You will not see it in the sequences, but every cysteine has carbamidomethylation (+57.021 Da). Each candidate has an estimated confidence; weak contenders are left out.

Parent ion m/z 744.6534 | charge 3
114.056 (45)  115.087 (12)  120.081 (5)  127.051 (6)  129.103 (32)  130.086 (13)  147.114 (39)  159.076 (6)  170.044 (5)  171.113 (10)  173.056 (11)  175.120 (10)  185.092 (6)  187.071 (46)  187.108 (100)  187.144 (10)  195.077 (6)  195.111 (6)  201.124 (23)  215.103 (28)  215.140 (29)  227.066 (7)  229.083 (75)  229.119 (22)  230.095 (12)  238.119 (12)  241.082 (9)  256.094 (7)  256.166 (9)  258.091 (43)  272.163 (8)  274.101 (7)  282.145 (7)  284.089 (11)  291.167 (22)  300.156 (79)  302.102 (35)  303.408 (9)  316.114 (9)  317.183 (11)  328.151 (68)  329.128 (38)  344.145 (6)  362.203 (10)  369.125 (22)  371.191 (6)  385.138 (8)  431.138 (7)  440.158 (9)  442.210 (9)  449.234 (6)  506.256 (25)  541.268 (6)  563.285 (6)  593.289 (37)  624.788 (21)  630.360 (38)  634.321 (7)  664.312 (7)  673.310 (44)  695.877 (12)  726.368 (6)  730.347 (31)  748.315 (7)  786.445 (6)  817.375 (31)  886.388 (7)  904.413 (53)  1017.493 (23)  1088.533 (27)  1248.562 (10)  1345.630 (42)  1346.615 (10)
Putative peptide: (ac)-ADVEDGEEPCALSSHSGSAGSK
Estimated probability: 99%
Other candidates: n/a
PTMs: acetylation on the N-terminus
Formula: C88H138N26O40S
Calculated monoisotopic mass: 2230.9284 Da
Matched intensity: 75%
Source protein: RING-box protein 2 (RNF7, A0ABI7XLI7)
Order not shown by the fragments: E4-E8, G20-S21
Annotated peaks: 147.114 = y1; 291.167 = y3; 362.203 = y4; 449.234 = y5; 506.256 = y6; 593.289 = y7; 730.347 = y8; 817.375 = y9; 904.413 = y10; 1017.493 = y11; 1088.533 = y12; 1248.562 = y13; 624.788 = y13^2; 1345.630 = y14; 673.310 = y14^2; 114.056 = b1; 229.083 = b2; 328.151 = b3; 129.103 = y1-H2O; 130.086 = y1-NH3; 886.388 = y10-H2O; 664.312 = y14-H2O^2; 300.156 = a3; 159.076 = int(SA); 173.056 = int(DG); 187.071 = int(GE); 187.108 = int(DV-CO); 201.124 = int(LS); 215.103 = int(DV); 229.119 = int(VE); 230.095 = int(PC-CO); 258.091 = int(PC); 272.163 = int(ALS); 316.114 = int(GEE); 329.128 = int(PCA); 344.145 = int(DVE); 431.138 = int(EDGE); 442.210 = int(PCAL)

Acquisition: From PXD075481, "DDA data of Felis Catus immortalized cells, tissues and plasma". Origin (species): Felis catus. Experimental condition: material: brain tissue; health: healthy. The protease here was trypsin. How were the spectra acquired? On Q Exactive HF, using HCD.